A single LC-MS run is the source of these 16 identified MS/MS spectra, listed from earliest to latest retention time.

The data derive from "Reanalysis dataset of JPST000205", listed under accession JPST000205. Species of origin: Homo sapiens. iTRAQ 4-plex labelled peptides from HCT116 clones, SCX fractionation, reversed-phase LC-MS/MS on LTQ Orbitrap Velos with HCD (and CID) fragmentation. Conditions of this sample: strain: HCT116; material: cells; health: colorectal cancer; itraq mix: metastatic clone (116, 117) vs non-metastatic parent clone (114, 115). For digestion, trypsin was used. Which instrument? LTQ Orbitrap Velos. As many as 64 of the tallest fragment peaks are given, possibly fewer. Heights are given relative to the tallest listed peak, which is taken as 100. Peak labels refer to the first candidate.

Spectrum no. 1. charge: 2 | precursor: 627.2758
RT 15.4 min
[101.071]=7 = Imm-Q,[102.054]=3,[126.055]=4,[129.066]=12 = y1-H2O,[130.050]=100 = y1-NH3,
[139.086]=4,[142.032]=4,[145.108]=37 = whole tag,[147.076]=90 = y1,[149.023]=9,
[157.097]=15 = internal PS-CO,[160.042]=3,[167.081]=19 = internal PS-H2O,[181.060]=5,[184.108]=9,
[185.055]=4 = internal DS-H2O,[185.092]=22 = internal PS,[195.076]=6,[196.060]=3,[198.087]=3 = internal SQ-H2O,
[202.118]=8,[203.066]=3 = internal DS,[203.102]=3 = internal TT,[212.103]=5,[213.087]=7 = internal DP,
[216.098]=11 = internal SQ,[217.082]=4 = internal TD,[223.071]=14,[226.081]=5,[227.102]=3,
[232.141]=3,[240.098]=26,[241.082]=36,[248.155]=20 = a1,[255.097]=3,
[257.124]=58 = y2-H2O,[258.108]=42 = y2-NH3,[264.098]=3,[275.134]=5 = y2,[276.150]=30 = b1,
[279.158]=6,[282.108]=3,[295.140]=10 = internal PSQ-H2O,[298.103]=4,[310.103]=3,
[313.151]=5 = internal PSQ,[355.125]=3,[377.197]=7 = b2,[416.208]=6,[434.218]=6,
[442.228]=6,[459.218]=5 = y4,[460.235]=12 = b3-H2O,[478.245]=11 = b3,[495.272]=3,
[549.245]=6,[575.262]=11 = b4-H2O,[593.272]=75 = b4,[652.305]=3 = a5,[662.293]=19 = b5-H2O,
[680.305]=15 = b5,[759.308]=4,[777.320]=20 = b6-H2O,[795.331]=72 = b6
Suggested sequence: (itraq4)-MTTDSDPSQQ
ID confidence: 0.99
Monoisotopic mass: 1252.5363 Da
Bonds covered: 8 of 9
Protein: Intersectin-2 (ITSN2, Q9NZM3)
Location: 1183-1192
Taxon: Homo sapiens

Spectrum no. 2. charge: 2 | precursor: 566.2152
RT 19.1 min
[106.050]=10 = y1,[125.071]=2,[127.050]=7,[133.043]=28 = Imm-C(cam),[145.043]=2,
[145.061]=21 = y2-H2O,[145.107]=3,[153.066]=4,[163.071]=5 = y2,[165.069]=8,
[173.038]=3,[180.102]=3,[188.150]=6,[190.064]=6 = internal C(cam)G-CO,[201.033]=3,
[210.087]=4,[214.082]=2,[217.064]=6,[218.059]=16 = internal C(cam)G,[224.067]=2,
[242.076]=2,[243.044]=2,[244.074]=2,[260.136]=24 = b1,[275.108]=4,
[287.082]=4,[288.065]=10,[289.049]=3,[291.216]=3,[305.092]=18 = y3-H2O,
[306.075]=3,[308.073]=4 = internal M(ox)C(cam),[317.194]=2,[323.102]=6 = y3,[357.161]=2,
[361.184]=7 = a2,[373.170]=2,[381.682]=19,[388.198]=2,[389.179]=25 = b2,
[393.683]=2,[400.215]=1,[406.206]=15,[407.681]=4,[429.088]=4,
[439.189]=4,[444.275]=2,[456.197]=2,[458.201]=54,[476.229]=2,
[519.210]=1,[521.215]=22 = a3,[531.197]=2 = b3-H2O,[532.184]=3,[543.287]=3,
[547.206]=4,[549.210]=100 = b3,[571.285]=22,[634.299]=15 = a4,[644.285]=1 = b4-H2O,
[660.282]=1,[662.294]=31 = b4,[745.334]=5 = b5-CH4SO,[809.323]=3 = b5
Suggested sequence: (itraq4)-DEC(cam)LM(ox)C(cam)GS
ID confidence: 0.99
Monoisotopic mass: 1130.4164 Da
Bonds covered: 7 of 7
Protein: Ribonucleoside-diphosphate reductase large subunit (RRM1, P23921)
Location: 785-792
Taxon: Homo sapiens

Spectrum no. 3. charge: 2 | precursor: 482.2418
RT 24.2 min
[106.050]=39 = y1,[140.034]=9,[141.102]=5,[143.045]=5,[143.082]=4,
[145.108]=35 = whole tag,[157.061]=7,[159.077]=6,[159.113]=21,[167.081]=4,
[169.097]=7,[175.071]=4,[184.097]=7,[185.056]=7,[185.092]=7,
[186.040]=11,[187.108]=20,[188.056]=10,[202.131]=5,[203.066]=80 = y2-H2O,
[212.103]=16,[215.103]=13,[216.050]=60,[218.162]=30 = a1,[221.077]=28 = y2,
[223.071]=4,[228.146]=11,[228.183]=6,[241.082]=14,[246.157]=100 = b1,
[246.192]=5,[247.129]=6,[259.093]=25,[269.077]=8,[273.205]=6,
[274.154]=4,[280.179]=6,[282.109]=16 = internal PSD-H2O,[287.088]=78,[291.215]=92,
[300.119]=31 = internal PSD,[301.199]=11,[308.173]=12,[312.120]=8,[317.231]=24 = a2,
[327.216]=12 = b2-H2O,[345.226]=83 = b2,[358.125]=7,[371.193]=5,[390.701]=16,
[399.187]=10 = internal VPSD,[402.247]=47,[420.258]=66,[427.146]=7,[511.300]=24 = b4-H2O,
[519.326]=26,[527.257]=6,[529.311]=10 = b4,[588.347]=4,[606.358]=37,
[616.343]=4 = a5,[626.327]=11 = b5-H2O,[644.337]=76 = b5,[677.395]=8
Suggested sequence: (itraq4)-TVPSDVDS
ID confidence: 0.99
Monoisotopic mass: 962.4678 Da
Bonds covered: 6 of 7
Protein: Receptor expression-enhancing protein 4 (REEP4, Q9H6H4)
Location: 250-257
Taxon: Homo sapiens

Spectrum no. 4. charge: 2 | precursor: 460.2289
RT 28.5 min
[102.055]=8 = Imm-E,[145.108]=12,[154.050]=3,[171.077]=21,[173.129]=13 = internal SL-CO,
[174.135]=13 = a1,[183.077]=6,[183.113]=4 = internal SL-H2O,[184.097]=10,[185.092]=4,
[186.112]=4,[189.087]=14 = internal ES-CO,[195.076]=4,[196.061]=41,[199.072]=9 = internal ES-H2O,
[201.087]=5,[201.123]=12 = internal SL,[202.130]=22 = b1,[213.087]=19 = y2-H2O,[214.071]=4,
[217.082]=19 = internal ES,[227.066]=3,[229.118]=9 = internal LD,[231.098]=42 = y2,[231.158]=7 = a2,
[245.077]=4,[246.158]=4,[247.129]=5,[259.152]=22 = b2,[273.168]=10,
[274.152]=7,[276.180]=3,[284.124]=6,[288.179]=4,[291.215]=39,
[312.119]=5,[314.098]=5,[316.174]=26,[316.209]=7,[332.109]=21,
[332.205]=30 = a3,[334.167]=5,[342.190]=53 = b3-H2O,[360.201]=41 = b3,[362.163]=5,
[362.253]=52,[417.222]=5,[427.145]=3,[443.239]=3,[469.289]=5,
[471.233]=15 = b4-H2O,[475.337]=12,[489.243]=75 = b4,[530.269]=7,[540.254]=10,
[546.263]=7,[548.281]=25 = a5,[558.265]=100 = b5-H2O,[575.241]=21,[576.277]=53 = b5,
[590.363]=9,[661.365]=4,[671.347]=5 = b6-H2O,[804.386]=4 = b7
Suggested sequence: (itraq4)-GGTESLDP
ID confidence: 0.99
Monoisotopic mass: 918.4416 Da
Bonds covered: 7 of 7
Protein: Chromatin assembly factor 1 subunit B (CHAF1B, Q13112)
Location: 552-559
Taxon: Homo sapiens

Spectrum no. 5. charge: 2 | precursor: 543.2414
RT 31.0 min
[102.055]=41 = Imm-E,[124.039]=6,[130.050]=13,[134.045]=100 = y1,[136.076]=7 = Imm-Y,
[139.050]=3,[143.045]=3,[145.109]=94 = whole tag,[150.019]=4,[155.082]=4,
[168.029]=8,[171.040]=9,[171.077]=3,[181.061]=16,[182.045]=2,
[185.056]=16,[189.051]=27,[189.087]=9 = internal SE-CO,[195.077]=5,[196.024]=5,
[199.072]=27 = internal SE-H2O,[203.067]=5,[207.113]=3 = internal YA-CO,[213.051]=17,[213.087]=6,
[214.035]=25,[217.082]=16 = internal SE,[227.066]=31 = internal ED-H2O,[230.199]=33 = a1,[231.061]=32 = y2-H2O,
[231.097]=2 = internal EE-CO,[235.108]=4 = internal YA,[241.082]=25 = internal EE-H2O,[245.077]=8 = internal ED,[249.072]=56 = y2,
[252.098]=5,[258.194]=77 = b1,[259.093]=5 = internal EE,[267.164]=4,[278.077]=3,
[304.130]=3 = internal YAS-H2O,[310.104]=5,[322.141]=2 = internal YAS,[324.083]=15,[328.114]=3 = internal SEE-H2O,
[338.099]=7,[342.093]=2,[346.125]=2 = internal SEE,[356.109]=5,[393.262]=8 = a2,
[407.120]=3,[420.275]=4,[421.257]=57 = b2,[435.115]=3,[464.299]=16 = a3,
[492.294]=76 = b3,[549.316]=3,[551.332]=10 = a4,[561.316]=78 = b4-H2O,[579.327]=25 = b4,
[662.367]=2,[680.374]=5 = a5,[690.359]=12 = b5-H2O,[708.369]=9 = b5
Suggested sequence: (itraq4)-IYASEEDD
ID confidence: 0.99
Monoisotopic mass: 1084.4682 Da
Bonds covered: 7 of 7
Protein: Mitotic interactor and substrate of PLK1 (MISP, Q8IVT2)
Location: 672-679
Taxon: Homo sapiens

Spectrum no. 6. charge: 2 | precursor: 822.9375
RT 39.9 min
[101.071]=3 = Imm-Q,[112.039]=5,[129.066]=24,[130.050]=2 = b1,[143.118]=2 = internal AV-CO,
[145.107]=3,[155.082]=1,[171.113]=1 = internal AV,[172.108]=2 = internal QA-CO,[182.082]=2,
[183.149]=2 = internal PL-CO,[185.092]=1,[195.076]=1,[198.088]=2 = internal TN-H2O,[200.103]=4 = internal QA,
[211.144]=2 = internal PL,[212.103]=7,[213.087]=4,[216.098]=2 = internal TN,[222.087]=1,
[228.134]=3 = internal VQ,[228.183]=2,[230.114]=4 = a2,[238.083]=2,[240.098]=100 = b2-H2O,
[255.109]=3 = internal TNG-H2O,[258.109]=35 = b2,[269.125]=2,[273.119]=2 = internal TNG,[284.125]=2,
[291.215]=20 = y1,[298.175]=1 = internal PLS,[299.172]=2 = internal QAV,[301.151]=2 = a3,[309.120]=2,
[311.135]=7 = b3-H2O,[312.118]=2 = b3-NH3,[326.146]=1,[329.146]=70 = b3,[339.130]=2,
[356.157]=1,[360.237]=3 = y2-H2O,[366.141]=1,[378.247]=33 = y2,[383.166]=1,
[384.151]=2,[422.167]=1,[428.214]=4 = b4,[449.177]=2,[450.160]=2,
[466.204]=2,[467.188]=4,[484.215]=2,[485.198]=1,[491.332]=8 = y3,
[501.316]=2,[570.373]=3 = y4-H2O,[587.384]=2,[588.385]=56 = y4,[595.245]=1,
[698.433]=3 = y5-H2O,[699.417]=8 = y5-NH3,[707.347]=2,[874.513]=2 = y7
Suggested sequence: (ac)-SQAVQTNGTQPLSK(itraq4)
ID confidence: 0.99
Monoisotopic mass: 1643.8600 Da
Bonds covered: 9 of 13
Protein: E3 ubiquitin-protein ligase RING2 (RNF2, Q99496)
Location: 2-15
Taxon: Homo sapiens

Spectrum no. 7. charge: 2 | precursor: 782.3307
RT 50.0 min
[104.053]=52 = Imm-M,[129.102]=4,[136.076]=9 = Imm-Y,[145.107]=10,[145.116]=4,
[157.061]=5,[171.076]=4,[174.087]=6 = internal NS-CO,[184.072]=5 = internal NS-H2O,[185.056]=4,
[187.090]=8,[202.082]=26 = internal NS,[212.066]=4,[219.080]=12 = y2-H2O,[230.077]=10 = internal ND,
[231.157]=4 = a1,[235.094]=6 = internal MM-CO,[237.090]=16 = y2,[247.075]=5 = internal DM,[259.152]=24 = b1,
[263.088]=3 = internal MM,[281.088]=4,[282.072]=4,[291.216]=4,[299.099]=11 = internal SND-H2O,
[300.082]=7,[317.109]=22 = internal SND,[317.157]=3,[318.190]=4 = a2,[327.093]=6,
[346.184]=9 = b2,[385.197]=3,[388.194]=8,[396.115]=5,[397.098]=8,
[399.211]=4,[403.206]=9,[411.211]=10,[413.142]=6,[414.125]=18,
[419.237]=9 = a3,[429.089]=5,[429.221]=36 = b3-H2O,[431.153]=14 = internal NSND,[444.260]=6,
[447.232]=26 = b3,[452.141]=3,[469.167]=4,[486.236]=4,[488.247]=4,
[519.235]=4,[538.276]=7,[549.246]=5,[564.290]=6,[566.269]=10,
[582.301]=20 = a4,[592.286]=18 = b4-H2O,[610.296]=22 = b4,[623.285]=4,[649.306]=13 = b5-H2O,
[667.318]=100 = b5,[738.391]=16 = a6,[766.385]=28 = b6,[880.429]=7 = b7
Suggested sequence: (itraq4)-NSTYGVNSNDMMS
ID confidence: 0.99
Monoisotopic mass: 1562.6463 Da
Bonds covered: 8 of 12
Protein: Exportin-7 (XPO7, Q9UIA9)
Location: 1075-1087
Taxon: Homo sapiens

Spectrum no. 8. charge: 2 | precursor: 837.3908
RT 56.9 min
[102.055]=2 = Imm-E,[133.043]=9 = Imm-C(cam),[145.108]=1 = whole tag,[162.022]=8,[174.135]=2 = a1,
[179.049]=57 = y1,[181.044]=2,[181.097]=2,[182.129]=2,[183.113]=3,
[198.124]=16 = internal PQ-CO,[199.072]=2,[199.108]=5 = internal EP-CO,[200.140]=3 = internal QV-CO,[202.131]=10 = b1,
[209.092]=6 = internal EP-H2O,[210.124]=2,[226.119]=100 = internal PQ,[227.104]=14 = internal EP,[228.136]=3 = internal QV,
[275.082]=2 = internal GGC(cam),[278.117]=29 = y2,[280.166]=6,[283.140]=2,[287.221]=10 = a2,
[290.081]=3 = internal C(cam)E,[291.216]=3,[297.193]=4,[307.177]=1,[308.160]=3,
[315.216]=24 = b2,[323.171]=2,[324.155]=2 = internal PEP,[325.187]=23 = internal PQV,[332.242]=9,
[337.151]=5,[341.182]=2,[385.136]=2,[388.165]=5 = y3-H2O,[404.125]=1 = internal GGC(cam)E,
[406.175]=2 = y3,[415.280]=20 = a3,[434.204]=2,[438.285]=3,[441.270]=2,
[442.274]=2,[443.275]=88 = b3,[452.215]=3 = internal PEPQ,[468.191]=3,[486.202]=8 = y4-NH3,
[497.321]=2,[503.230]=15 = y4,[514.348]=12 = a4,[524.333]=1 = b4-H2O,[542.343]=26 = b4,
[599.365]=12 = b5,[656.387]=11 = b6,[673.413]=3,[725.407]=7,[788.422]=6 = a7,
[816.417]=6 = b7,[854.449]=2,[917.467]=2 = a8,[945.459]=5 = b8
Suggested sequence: (itraq4)-GLQVGGC(cam)EPEPQVC(cam)
ID confidence: 0.99
Monoisotopic mass: 1672.7671 Da
Bonds covered: 12 of 13
Protein: Thimet oligopeptidase (THOP1, P52888)
Location: 676-689
Taxon: Homo sapiens

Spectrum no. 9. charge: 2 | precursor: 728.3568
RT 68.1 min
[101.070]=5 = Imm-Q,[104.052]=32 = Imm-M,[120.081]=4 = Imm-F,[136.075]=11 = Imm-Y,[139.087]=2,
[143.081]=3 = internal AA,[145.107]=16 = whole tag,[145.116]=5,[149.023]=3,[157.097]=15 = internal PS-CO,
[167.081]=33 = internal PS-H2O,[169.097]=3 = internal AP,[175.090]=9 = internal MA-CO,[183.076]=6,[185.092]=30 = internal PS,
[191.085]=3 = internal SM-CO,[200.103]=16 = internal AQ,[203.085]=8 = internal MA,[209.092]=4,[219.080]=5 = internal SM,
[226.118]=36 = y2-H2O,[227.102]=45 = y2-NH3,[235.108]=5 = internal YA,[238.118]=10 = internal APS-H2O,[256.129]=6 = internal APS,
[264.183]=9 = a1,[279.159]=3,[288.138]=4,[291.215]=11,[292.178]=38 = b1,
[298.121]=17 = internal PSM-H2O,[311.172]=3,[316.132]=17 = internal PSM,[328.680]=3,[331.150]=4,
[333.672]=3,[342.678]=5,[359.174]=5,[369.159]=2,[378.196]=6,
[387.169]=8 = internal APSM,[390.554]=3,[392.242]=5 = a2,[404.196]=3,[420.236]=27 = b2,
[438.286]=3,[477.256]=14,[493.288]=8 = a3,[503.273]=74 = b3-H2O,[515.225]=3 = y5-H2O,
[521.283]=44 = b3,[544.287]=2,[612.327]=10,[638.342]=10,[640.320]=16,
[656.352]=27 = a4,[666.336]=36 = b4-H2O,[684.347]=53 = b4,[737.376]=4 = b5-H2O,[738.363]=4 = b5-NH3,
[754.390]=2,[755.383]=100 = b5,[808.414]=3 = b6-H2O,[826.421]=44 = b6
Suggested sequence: (itraq4)-FQTYAAPSMAQP
ID confidence: 0.99
Monoisotopic mass: 1454.6986 Da
Bonds covered: 6 of 11
Protein: Condensin-2 complex subunit H2 (NCAPH2, Q6IBW4)
Location: 594-605
Taxon: Homo sapiens

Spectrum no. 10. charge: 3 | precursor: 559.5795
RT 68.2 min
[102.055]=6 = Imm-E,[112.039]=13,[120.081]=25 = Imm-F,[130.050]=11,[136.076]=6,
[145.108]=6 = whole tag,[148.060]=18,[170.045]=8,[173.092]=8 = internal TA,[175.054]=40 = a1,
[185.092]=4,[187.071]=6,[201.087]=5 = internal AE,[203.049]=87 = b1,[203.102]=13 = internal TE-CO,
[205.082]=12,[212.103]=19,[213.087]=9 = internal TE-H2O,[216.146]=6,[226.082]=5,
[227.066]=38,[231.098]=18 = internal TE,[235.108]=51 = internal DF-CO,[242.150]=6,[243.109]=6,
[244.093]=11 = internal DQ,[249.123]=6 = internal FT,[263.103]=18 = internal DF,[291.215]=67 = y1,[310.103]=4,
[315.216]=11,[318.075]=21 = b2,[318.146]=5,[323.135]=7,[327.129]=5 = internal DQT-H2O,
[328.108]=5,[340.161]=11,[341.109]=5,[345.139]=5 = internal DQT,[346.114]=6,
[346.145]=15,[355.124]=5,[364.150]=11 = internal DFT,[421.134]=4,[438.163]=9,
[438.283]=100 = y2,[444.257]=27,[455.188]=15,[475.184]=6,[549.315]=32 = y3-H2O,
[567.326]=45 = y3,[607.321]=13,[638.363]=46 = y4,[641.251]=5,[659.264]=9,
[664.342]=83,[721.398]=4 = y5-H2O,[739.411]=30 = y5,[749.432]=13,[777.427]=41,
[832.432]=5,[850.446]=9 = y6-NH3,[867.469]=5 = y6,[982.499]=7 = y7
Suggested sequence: (ac)-C(cam)DFTEDQTAEFK(itraq4)
ID confidence: 0.99
Monoisotopic mass: 1675.7158 Da
Bonds covered: 9 of 11
Protein: Myosin light polypeptide 6 (MYL6, P60660)
Location: 2-13
Taxon: Homo sapiens
Likely interfering peptide: (itraq4)-AVEYGLIQPNQDGE (3+), giving y1 148.060, y2 205.082, b2 315.216, b3 444.257, b4 607.321, y6 659.264, b5 664.342, b6 777.427

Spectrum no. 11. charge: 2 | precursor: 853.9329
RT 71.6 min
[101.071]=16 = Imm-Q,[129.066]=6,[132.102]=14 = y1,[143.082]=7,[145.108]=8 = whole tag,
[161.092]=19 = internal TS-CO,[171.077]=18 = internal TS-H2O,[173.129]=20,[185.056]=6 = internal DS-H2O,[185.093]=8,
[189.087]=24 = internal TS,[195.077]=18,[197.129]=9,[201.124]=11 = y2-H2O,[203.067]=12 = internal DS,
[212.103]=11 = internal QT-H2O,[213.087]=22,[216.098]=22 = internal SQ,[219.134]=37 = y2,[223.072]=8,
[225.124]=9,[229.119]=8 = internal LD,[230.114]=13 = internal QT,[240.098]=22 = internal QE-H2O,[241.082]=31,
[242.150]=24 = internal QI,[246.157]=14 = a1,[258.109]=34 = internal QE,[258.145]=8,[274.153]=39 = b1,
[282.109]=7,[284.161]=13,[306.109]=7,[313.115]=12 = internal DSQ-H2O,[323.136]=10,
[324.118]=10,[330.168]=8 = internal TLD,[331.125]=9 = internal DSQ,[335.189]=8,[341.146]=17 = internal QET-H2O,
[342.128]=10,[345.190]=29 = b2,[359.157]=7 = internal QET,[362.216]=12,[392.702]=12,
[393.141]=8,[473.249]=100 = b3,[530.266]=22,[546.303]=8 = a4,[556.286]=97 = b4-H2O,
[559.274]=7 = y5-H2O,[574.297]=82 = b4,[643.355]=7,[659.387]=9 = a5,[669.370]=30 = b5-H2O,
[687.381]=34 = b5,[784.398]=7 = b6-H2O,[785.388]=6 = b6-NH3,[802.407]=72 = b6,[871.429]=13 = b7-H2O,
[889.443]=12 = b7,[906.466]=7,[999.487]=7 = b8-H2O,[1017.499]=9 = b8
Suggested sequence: (itraq4)-EAQTLDSQIQETSI
ID confidence: 0.98
Monoisotopic mass: 1705.8492 Da
Bonds covered: 10 of 13
Protein: Microtubule-associated protein 4 (MAP4, P27816)
Location: 1139-1152
Taxon: Homo sapiens

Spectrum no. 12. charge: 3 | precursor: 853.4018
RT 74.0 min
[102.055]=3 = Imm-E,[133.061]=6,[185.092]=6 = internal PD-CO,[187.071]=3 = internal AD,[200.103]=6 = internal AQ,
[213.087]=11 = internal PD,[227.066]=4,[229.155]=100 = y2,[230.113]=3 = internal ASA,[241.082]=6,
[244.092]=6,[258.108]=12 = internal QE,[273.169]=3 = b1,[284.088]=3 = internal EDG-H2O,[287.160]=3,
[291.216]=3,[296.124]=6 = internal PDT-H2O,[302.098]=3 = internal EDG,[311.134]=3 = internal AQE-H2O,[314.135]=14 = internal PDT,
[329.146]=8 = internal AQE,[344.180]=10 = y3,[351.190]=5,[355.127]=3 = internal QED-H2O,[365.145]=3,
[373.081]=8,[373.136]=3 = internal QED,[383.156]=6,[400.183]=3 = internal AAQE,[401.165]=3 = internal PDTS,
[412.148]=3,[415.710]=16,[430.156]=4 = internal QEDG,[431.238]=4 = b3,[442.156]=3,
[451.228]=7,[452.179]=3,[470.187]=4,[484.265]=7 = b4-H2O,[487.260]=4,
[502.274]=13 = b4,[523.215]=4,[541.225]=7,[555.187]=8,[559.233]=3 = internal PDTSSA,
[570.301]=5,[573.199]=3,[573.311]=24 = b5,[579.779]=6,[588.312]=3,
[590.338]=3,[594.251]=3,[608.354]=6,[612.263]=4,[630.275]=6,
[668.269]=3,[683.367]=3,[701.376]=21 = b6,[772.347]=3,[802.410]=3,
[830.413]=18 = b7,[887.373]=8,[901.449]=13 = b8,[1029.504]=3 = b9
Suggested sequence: (itraq4)-QASAAQEAQEDGLPDTSSAAAADPL
ID confidence: 0.90
Monoisotopic mass: 2557.1902 Da
Bonds covered: 10 of 24
Protein: Histone-lysine N-methyltransferase EHMT1 (EHMT1, Q9H9B1)
Location: 1274-1298
Taxon: Homo sapiens

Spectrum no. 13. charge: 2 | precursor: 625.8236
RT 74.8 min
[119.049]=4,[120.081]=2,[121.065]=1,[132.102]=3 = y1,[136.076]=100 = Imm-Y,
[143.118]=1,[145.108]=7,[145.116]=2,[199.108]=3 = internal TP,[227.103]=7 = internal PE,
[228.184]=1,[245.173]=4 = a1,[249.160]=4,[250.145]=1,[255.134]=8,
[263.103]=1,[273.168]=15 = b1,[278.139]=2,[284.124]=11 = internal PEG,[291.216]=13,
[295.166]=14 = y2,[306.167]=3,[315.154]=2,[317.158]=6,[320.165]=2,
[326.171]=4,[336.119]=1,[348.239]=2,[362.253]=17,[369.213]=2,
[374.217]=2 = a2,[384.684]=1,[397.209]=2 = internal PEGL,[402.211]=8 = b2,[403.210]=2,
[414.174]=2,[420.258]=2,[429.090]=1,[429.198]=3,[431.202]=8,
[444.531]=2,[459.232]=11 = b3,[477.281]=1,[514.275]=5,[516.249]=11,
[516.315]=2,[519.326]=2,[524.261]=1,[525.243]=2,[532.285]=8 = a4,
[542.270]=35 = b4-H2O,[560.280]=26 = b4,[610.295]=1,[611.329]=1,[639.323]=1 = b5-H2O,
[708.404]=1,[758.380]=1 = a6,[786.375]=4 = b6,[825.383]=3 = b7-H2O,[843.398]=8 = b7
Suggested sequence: (itraq4)-QEGTPEGLYL
ID confidence: 0.99
Monoisotopic mass: 1249.6312 Da
Bonds covered: 8 of 9
Protein: 26S proteasome regulatory subunit 4 (PSMC1, P62191)
Location: 431-440
Taxon: Homo sapiens

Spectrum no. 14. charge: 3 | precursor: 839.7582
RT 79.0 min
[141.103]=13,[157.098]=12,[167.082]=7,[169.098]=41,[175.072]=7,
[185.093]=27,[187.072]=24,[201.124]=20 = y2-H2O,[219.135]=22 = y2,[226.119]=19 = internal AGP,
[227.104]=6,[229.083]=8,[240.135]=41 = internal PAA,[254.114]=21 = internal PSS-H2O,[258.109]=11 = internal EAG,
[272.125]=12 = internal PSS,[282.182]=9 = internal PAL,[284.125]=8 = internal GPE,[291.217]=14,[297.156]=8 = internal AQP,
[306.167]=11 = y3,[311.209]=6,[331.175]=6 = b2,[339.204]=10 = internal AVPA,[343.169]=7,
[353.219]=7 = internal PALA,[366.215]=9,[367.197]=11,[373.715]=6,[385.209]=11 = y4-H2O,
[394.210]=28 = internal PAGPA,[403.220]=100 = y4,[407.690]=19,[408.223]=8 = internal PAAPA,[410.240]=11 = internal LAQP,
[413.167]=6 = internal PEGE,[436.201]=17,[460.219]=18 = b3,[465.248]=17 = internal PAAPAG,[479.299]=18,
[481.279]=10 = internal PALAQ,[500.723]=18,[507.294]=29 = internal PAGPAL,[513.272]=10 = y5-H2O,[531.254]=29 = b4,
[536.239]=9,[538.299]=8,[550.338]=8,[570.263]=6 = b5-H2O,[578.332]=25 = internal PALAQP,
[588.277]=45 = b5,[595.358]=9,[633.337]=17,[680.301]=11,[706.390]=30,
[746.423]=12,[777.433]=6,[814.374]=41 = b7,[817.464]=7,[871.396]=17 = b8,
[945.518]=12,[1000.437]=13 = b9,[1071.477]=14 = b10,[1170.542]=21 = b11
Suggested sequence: (itraq4)-GEEAGPEGEAVPAAPAGPALAQPSSL
ID confidence: 0.90
Monoisotopic mass: 2516.2516 Da
Bonds covered: 12 of 25
Protein: Mitochondrial basic amino acids transporter (SLC25A29, Q8N8R3)
Location: 278-303
Taxon: Homo sapiens

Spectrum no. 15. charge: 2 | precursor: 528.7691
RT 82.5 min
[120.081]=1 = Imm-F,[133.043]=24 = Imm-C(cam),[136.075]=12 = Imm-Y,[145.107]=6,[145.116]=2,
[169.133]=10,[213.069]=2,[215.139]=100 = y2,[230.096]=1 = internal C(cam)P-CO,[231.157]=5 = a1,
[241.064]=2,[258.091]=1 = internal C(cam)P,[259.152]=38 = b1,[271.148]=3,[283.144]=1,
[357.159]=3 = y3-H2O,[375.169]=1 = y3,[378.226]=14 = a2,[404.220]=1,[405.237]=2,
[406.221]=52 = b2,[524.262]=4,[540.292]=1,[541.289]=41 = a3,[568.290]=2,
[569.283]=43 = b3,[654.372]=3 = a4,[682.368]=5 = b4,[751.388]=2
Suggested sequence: (itraq4)-NFYLC(cam)PV
ID confidence: 0.95
Monoisotopic mass: 1055.5232 Da
Bonds covered: 5 of 6
Protein: Double-stranded RNA-specific adenosine deaminase (ADAR, P55265)
Location: 1220-1226
Taxon: Homo sapiens

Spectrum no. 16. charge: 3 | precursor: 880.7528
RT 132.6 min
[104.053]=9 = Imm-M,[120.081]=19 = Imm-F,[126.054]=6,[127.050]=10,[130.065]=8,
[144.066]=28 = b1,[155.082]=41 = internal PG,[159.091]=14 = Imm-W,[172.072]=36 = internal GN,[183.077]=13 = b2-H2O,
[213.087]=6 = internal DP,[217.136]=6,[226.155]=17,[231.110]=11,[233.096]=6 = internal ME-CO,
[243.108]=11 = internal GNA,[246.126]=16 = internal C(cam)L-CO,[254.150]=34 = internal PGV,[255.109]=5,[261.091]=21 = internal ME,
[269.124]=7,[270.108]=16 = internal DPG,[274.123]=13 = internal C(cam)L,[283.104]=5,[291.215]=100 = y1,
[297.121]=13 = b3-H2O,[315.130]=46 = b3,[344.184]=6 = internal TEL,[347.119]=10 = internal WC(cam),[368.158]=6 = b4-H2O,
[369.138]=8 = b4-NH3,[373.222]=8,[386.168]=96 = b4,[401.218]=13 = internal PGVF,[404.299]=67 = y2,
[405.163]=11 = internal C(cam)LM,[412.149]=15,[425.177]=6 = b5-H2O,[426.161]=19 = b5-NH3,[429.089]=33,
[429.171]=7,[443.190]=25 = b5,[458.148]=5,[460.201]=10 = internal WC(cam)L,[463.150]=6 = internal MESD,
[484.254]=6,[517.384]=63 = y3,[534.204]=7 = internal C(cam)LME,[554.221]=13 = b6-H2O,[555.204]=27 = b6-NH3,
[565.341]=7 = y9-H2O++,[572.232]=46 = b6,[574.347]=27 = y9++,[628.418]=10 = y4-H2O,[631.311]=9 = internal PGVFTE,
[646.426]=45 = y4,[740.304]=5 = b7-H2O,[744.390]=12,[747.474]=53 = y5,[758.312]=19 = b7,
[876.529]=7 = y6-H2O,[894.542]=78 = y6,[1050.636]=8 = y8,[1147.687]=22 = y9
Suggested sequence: (ac)-TGNAGEWC(cam)LMESDPGVFTELIK(itraq4)
ID confidence: 0.99
Monoisotopic mass: 2639.2369 Da
Bonds covered: 14 of 21
Protein: Ubiquitin carboxyl-terminal hydrolase isozyme L5 (UCHL5, Q9Y5K5)
Location: 2-23
Taxon: Homo sapiens